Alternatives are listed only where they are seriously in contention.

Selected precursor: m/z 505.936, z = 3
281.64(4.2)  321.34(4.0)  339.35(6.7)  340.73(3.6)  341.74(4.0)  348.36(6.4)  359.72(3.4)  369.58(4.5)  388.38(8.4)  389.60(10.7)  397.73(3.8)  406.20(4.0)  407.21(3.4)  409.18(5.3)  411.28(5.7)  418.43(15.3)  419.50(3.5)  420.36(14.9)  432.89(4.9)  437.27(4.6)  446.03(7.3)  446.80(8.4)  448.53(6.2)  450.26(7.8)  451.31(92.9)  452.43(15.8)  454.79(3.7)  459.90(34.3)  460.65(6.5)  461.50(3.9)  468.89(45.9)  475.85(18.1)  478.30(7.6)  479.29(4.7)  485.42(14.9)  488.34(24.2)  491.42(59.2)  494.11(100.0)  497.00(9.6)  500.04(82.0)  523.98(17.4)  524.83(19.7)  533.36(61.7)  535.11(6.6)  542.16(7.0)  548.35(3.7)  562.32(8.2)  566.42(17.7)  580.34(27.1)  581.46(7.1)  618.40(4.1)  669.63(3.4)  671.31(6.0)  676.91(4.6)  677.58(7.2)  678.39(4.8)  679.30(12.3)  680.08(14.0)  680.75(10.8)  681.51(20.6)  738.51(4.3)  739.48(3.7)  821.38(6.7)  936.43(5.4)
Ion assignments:
- y1 +K(+304.21), 451.31
- y2 +E, 580.34
- y4^2+ +T(-18.01)D, 389.60
- y5^2+ +G, 418.43
- y6^2+ +D, 475.85
- b2 +(+304.21)-FN, 566.42
- b3 +D, 681.51
- b4 +G, 738.51
- b5 +T(-18.01), 821.38
- b6 +D, 936.43
- b6^2+, 468.89
- b2-H2O, 548.35
- b6-H2O^2+, 459.90
- prec-H2O^3+, 500.04
- y2 iso1, 581.46
Call: (+304.21)-FNDGT(-18.01)DEK(+304.21), 65%; or (+304.21)-FNDGTD(-18.01)EK(+304.21), 25%
Protein: ATP synthase F(1) complex subunit alpha, mitochondrial (Atp5f1a, Q03265)
Residues: 232-239
Taxon: Mus musculus
Observed mass: 1514.786 Da

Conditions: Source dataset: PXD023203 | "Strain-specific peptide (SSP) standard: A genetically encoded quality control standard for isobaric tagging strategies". The sample analysed here came from Mus musculus. Sample conditions: material: liver; mixed channels: liver from 8 mouse strains (129S1/SvImJ, A/J, C57BL/6J, CAST/EiJ, NOD/ShiLtJ, NZO/HlLtJ, PWK/PhJ, WSB/EiJ). Peptides were generated by digestion with trypsin. Spectra were acquired by CID fragmentation; the instrument was Orbitrap Eclipse. Low-resolution MS/MS; allow 0.5 m/z on fragment masses.